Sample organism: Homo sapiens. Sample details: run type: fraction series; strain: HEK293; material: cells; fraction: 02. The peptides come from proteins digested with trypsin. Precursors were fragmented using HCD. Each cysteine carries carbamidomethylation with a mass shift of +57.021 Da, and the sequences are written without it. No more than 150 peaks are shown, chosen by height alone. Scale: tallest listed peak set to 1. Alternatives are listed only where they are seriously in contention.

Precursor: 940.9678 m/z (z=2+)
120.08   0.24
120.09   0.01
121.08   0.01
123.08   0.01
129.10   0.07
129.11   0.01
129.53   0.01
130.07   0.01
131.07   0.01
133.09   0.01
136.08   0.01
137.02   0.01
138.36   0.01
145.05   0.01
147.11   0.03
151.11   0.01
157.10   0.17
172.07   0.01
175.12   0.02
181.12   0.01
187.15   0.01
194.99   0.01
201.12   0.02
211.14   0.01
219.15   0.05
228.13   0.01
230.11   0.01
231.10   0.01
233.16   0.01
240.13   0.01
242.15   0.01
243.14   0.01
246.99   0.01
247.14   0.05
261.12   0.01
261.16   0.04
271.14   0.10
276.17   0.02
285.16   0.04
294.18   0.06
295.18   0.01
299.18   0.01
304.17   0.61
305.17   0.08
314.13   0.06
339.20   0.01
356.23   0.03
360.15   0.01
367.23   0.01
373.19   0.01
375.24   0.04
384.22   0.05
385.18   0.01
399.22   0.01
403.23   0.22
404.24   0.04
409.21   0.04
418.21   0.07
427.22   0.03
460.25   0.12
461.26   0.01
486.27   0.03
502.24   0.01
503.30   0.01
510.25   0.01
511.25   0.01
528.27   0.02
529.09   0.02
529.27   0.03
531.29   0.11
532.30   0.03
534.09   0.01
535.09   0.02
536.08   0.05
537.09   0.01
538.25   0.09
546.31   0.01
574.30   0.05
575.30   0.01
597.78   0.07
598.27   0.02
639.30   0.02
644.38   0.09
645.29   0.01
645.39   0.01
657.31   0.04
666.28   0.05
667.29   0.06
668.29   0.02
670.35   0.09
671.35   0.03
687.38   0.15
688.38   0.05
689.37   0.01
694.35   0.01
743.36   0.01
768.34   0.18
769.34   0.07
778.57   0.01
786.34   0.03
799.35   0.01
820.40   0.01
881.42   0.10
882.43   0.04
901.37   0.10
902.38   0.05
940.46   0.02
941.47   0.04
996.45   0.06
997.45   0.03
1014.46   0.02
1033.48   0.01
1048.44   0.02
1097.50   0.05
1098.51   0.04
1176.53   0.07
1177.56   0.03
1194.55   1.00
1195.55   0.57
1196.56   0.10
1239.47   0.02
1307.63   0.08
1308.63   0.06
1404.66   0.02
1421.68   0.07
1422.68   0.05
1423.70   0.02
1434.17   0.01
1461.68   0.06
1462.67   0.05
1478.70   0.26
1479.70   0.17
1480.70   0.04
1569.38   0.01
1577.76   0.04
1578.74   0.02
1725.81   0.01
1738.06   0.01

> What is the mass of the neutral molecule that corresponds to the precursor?
Subtract 1.00728 from the m/z and multiply the result by 2: 1879.921 Da.

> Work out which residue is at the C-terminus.
It is lysine (K).

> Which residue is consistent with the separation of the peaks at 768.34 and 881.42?
For a gap of 113.08, the match is leucine or isoleucine (L/I), with residue mass 113.08.

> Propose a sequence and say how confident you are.
(carb)-LFVGNLPTDITEEDFK (0.99)

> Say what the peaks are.
  120.08 imm. F
  121.08 imm. F isotope
  129.10 a1
  147.11 y1
  157.10 b1
  172.07 int GN
  211.14 int LP
  219.15 int FV-CO
  228.13 int NL
  231.10 int TE
  247.14 int FV
  271.14 int VGN
  276.17 a2
  285.16 int GNL
  294.18 y2
  295.18 y2 isotope
  304.17 b2
  305.17 b2 isotope
  314.13 int PTD
  375.24 a3
  384.22 int VGNL
  403.23 b3
  404.24 b3 isotope
  409.21 y3
  418.21 int FVGN
  427.22 int LPTD
  460.25 b4
  461.26 b4 isotope
  528.27 int PTDIT
  538.25 y4
  546.31 a5
  574.30 b5
  575.30 b5 isotope
  597.78 y10^2
  657.31 int PTDITE
  667.29 y5
  668.29 y5 isotope
  670.35 b6-NH3
  671.35 b6-NH3 isotope
  687.38 b6
  688.38 b6 isotope
  768.34 y6
  769.34 y6 isotope
  881.42 y7
  882.43 y7 isotope
  996.45 y8
  997.45 y8 isotope
  1097.50 y9
  1098.51 y9 isotope
  1176.53 y10-H2O
  1194.55 y10
  1195.55 y10 isotope
  1196.56 y10 2nd isotope
  1307.63 y11
  1308.63 y11 isotope
  1404.66 y12-NH3
  1421.68 y12
  1422.68 y12 isotope
  1461.68 y13-NH3
  1478.70 y13
  1479.70 y13 isotope
  1480.70 y13 2nd isotope
  1577.76 y14

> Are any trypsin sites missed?
Missed cleavages: none.

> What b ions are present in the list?
b1, b2, b3, b4, b5 and b6.